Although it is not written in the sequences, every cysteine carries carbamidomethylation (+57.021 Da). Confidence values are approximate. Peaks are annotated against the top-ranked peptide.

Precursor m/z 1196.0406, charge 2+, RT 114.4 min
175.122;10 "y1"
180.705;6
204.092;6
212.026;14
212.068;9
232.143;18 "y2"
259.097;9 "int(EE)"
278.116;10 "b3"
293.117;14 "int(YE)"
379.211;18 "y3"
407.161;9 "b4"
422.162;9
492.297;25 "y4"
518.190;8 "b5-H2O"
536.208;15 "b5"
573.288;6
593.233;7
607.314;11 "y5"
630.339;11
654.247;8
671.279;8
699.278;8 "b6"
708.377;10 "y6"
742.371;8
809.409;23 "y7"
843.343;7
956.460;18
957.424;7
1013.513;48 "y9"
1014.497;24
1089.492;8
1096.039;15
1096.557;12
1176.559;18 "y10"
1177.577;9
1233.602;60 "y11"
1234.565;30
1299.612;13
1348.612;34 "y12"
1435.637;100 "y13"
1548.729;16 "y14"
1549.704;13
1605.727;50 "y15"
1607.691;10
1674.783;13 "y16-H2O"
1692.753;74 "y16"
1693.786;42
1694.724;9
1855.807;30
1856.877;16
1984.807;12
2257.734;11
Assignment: GGYEEYSGLSDGYGFTTDLFGR [very strong]
Chemical formula: C107H147N25O38 | Protein's organism: Homo sapiens | Measured neutral mass: 2390.067 Da | Cleavage: one end was not made by the enzyme | Order not fixed by the main ion series: G1-Y3, G14-F15

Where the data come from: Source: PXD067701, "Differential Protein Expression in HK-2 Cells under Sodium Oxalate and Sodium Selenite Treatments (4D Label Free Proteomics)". The sample under study is from Homo sapiens. Conditions of this sample: strain: HK-2; material: cells. Protease: trypsin. Spectra were acquired by HCD fragmentation; the instrument was Q Exactive.